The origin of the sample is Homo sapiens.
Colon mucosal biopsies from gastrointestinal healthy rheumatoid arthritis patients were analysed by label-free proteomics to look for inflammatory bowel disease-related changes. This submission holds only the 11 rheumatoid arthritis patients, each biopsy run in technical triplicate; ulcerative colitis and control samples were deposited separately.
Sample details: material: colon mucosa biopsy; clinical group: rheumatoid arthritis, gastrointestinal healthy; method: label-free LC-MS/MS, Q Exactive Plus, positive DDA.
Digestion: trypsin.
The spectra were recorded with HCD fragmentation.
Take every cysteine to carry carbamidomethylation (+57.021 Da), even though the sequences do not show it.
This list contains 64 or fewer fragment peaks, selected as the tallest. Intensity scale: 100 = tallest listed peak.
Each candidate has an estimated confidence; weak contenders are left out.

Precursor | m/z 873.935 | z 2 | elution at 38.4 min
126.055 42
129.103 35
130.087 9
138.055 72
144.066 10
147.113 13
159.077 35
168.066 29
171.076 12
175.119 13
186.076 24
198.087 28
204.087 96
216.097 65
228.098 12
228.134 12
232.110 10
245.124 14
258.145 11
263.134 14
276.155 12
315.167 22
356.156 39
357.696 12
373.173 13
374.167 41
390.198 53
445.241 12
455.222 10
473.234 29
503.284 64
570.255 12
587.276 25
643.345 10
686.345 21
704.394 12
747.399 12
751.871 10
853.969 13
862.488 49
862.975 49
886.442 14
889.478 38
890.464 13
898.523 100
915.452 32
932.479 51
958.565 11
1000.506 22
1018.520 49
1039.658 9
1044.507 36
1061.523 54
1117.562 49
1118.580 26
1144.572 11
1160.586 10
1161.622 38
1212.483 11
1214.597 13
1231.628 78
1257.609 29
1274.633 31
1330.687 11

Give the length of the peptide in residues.
The peptide has 16 residues.

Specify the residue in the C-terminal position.
K, that is, lysine.

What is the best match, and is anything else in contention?
ASSQVNVEGQSR[Deamidated]LNEK, probability 0.95

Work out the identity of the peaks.
y4 (503.28), y9 (1061.52), y3 (390.20), y8 (932.48), b4 (374.17), b4-H2O (356.16), y1-H2O (129.10), b2 (159.08), y8-NH3 (915.45), y11 (1274.63), y11-NH3 (1257.61), b5 (473.23), b6 (587.28), SQV internal (315.17), b7 (686.35), y1 (147.11), y3-NH3 (373.17), b6-NH3 (570.26), y6 (747.40), b3-H2O (228.10), y2 (276.16), a5 (445.24), y2-H2O (258.15), b5-H2O (455.22), y10 (1160.59), y5-NH3 (643.35), y1-NH3 (130.09)

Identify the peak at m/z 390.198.
m/z 390.198 = y3; the last 3 residues (NEK), charge 1+.